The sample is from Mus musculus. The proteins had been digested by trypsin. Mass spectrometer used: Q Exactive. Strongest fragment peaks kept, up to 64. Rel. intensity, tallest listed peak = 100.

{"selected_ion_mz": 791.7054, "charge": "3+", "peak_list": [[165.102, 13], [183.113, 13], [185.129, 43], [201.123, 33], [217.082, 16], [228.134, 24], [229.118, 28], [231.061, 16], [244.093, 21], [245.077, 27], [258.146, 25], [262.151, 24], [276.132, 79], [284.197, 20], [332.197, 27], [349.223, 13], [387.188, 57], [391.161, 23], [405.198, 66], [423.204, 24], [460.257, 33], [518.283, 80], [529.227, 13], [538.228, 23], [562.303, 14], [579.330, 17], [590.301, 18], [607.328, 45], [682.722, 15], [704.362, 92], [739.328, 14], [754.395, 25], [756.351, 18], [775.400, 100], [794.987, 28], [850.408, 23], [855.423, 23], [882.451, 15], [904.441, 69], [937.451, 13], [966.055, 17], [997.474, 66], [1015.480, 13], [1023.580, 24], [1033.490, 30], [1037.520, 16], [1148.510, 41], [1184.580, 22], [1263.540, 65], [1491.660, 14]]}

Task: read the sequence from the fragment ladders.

The precursor at m/z 791.7054, charge 3+, has a neutral mass of 2372.094 Da.

Beginning at water plus a proton (19.018), read the y ions from the C-terminus:
y 405.198: +386.180 = a gap, not read here
y 518.283: +113.085 = L/I
y 704.362: +186.079 = W
y 775.400: +71.038 = A
y 904.441: +129.041 = E
y 1033.490: +129.049 = E
y 1148.510: +115.020 = D
y 1263.540: +115.030 = D
y 1491.660: +228.120 = possibly D + L/I, or E + V
Whole peptide (MH+) minus the last y ion: 881.44 = a gap, not read here

The b series is read from the N-terminus and starts from a proton (1.007):
b2 185.129: +184.122 = possibly A + L/I
b3 332.197: +147.068 = F
b4 460.257: +128.060 = Q
b5 607.328: +147.071 = F
b6 754.395: +147.067 = F
b7 882.451: +128.056 = Q
b8 997.474: +115.023 = D

b 997.474 plus y 1263.540 differs from the neutral mass plus two protons by 113.09 = L/I

These singly charged ions give only part of the sequence: [gap 184.122]FQFFQDLDDEEAWL[gap 386.180]. Mass does not tell L from I, so L stands for either.

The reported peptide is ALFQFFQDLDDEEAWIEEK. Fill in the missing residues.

The gap of 184.122 is AL, calculated 184.121.
The gap of 386.180 is EEK, calculated 386.180.
Calculated mass 2372.085 Da; observed 2372.094 Da.

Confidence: 99%
Labelled peaks: 775.400 (y6), 704.362 (y5), 518.283 (y4), 904.441 (y7), 405.198 (y3), 997.474 (b8), 1263.540 (y10), 387.188 (y3-H2O), 607.328 (b5), 185.129 (b2), 1148.510 (y9), 201.123 (int(DL-CO)), 460.257 (b4), 1033.490 (y8), 229.118 (int(DL)), 245.077 (int(DE)), 332.197 (b3), 258.146 (y2-H2O), 754.395 (b6), 423.204 (int(FQF)), 391.161 (int(FQD)), 538.228 (int(FFQD)), 244.093 (int(QD)), 590.301 (b5-NH3), 579.330 (a5), 217.082 (int(DE-CO)), 231.061 (int(DD)), 882.451 (b7), 1491.660 (y12), 1015.480 (y8-H2O)